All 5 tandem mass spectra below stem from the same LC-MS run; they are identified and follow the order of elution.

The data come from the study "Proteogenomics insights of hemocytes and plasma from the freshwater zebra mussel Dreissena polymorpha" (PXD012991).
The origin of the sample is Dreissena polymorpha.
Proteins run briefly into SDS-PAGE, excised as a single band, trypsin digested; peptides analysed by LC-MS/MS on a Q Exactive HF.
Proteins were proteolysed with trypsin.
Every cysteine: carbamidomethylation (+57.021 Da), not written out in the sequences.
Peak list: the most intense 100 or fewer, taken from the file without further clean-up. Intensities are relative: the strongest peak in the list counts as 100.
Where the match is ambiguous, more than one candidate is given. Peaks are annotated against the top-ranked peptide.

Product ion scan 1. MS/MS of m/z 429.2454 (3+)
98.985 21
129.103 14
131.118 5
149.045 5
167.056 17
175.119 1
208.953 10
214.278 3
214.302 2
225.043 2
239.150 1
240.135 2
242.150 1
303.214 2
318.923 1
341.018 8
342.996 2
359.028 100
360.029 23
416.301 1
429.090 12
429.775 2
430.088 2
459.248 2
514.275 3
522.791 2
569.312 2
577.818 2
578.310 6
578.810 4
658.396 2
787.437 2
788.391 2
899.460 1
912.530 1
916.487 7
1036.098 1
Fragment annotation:
- 303.21: y2
- 416.30: y3
- 658.40: y5
- 787.44: y6
- 916.49: y7
- 522.79: y8²⁺
- 242.15: b2
- 129.10: y1-H2O
- 899.46: y7-NH3
- 514.28: y8-NH3²⁺
- 577.82: y9-H2O²⁺
- 578.31: y9-NH3²⁺
- 578.81: y9-NH3²⁺ M+1
Putative peptide: IQKEENQLRK, 0.90
Error: -0.5 ppm

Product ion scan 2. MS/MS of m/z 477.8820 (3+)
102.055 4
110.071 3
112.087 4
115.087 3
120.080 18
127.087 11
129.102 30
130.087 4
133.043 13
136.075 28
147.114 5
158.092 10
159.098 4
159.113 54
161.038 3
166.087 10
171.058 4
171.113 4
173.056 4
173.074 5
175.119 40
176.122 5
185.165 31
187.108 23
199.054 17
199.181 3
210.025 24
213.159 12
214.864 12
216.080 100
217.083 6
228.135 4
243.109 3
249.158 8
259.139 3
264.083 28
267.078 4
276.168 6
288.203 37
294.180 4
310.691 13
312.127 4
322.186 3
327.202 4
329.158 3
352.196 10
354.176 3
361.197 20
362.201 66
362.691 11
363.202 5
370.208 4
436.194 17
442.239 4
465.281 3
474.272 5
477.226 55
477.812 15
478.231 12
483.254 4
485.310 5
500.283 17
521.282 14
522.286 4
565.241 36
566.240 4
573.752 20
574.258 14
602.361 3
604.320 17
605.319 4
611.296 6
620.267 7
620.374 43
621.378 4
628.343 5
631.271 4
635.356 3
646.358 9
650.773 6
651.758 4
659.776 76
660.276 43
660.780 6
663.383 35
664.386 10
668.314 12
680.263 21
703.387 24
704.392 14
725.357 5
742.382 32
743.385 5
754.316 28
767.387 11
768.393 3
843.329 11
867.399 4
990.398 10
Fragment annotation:
- 175.12: y1
- 276.17: y2
- 436.19: y3
- 565.24: y4
- 680.26: y5
- 843.33: y6
- 990.40: y7
- 573.75: y8²⁺
- 631.27: y9²⁺
- 659.78: y10²⁺
- 171.11: b2
- 442.24: b4
- 867.40: b7
- 158.09: y1-NH3
- 259.14: y2-NH3
- 650.77: y10-H2O²⁺
- 329.16: GDR internal
- 102.06: Imm-E
- 112.09: Imm-R-NH3
- 120.08: Imm-F
- 133.04: Imm-C(cam)
- 136.08: Imm-Y
- 176.12: y1 M+1
- 566.24: y4 M+1
- 574.26: y8²⁺ M+1
- 660.28: y10²⁺ M+1
- 660.78: y10²⁺ M+2
Putative peptide: LGDRFYDECTR, 0.99
Error: -0.5 ppm
Taxon: Dreissena polymorpha
Probable second peptide in the scan: VLNQPDLR (2+, m/z 477.77): b2 213.16, y2 288.20, b3 327.20, y4 500.28, y5 628.34, y6 742.38

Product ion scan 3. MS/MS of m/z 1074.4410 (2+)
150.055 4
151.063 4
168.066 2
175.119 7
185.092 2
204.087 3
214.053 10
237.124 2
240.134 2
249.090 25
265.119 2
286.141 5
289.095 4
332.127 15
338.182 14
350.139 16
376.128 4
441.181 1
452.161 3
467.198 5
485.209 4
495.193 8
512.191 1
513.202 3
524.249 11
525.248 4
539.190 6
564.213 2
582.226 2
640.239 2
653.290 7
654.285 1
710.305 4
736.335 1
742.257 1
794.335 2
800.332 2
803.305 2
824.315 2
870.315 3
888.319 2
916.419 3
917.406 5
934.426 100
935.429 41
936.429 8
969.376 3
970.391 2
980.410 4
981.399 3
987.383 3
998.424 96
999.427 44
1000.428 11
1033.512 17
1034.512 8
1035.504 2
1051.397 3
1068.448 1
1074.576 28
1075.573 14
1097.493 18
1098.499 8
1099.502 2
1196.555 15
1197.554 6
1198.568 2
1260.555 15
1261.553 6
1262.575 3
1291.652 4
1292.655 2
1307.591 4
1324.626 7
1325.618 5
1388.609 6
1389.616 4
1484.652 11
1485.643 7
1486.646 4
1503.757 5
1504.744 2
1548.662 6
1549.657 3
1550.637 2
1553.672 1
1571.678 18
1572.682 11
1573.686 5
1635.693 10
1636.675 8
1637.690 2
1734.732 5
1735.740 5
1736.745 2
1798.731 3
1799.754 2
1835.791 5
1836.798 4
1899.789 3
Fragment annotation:
- 175.12: y1
- 338.18: y2
- 524.25: y4
- 653.29: y5
- 800.33: y6
- 998.42: y8
- 1097.49: y9
- 1260.56: y10
- 1388.61: y11
- 1548.66: y12
- 1635.69: y13
- 1798.73: y14
- 1899.79: y15
- 249.09: b2
- 350.14: b3
- 513.20: b4
- 888.32: b7
- 1051.40: b8
- 934.43: y8-CH4SO
- 980.41: y8-H2O
- 981.40: y8-NH3
- 1196.56: y10-CH4SO
- 1484.65: y12-CH4SO
- 1571.68: y13-CH4SO
- 1734.73: y14-CH4SO
- 1835.79: y15-CH4SO
- 185.09: b2-CH4SO
- 286.14: b3-CH4SO
- 332.13: b3-H2O
- 495.19: b4-H2O
- 582.23: b5-H2O
- 742.26: b6-H2O
- 870.32: b7-H2O
- 987.38: b8-CH4SO
- 485.21: a4
- 237.12: TY-CO internal
- 265.12: TY internal
- 289.10: CQ internal
- 376.13: SCQ internal
- 452.16: CQY internal
- 539.19: YSCQ internal
- 525.25: y4 M+1
- 935.43: y8-CH4SO M+1
- 936.43: y8-CH4SO M+2
- 999.43: y8 M+1
- 1000.43: y8 M+2
- 1098.50: y9 M+1
- 1099.50: y9 M+2
- 1197.55: y10-CH4SO M+1
- 1198.57: y10-CH4SO M+2
- 1261.55: y10 M+1
- 1389.62: y11 M+1
- 1485.64: y12-CH4SO M+1
- 1486.65: y12-CH4SO M+2
- 1549.66: y12 M+1
- 1572.68: y13-CH4SO M+1
- 1573.69: y13-CH4SO M+2
- 1735.74: y14-CH4SO M+1
- 1736.75: y14-CH4SO M+2
- 1836.80: y15-CH4SO M+1
Putative peptide: TM[Oxidation]TYSCQYVPTM[Oxidation]EGEYR, 0.99
Error: +1.3 ppm
Taxon: Dreissena polymorpha

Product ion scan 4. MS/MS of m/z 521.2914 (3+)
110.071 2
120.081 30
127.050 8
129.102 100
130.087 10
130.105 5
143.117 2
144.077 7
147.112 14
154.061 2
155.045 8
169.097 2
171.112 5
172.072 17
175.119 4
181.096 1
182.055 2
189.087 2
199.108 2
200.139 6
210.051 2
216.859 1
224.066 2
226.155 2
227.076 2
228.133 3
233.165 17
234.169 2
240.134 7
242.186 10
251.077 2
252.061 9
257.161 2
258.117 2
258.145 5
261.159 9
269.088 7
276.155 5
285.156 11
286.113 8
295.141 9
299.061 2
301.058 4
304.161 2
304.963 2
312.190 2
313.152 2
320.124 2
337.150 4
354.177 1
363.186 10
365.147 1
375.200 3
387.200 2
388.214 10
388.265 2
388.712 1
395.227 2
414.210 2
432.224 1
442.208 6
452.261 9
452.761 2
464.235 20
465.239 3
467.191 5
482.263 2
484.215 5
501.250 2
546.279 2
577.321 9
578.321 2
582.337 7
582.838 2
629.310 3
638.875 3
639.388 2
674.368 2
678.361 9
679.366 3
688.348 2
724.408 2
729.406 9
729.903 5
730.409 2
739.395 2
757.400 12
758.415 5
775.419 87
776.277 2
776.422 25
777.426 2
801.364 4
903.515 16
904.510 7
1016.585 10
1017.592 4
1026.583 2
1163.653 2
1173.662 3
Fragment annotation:
- 147.11: y1
- 276.16: y2
- 363.19: y3
- 464.24: y4
- 577.32: y5
- 678.36: y6
- 775.42: y7
- 388.21: y7²⁺
- 903.52: y8
- 452.26: y8²⁺
- 1016.59: y9
- 1163.65: y10
- 582.34: y10²⁺
- 638.88: y11²⁺
- 724.41: y13²⁺
- 172.07: b2
- 286.11: b3
- 129.10: y1-H2O
- 130.09: y1-NH3
- 258.15: y2-H2O
- 757.40: y7-H2O
- 154.06: b2-H2O
- 155.05: b2-NH3
- 269.09: b3-NH3
- 144.08: a2
- 258.12: a3
- 171.11: PT-CO internal
- 181.10: PT-H2O internal
- 189.09: TS internal
- 199.11: PT internal
- 200.14: NL-CO internal
- 226.16: KP internal
- 228.13: NL internal
- 233.17: LF-CO internal
- 242.19: LK internal
- 261.16: LF internal
- 285.16: GNL internal
- 312.19: PTL internal
- 375.20: NLF internal
- 432.22: GNLF internal
- 629.31: PTLTSE internal
- 120.08: Imm-F
- 130.11: y1-H2O M+1
- 234.17: LF-CO internal M+1
- 388.71: y7²⁺ M+1
- 452.76: y8²⁺ M+1
- 465.24: y4 M+1
- 578.32: y5 M+1
- 582.84: y10²⁺ M+1
- 679.37: y6 M+1
- 776.42: y7 M+1
- 777.43: y7 M+2
- 1017.59: y9 M+1
Putative peptide: NGNLFLKPTLTSEK, 0.99
Error: +0.8 ppm
Taxon: Dreissena polymorpha

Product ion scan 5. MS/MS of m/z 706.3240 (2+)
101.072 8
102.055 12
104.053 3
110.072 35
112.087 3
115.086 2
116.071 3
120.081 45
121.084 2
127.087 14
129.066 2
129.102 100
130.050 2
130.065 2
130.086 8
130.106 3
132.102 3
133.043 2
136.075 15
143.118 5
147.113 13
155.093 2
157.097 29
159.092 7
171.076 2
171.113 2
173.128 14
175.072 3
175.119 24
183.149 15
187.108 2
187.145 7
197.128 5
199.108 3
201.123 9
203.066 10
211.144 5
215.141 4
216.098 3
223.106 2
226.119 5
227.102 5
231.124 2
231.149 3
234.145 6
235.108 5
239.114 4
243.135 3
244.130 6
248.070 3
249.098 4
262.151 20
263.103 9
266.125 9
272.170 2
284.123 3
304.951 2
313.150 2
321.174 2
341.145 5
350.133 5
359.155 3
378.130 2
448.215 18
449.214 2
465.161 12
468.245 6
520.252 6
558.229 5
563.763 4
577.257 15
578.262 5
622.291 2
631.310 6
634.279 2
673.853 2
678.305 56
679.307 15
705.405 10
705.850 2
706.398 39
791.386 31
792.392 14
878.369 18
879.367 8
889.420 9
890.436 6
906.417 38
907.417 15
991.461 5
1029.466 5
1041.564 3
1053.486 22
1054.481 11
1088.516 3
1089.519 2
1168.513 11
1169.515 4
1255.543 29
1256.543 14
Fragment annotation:
- 175.12: y1
- 262.15: y2
- 448.22: y4
- 577.26: y5
- 678.31: y6
- 791.39: y7
- 906.42: y8
- 1053.49: y9
- 1168.51: y10
- 1255.54: y11
- 157.10: b2
- 244.13: b3
- 359.16: b4
- 226.12: b3-H2O
- 341.15: b4-H2O
- 129.10: a2
- 175.07: SD-CO internal
- 187.11: VS internal
- 187.15: IT-CO internal
- 197.13: IT-H2O internal
- 203.07: SD internal
- 215.14: IT internal
- 235.11: DF-CO internal
- 263.10: DF internal
- 350.13: SDF internal
- 378.13: DFD internal
- 465.16: SDFD internal
- 102.06: Imm-E
- 112.09: Imm-R-NH3
- 120.08: Imm-F
- 121.08: Imm-F M+1
- 449.21: y4 M+1
- 578.26: y5 M+1
- 679.31: y6 M+1
- 792.39: y7 M+1
- 907.42: y8 M+1
- 1054.48: y9 M+1
- 1169.52: y10 M+1
- 1256.54: y11 M+1
Putative peptide: GVSDFDITEGESR, 0.99
Error: +5.1 ppm
Taxon: Dreissena polymorpha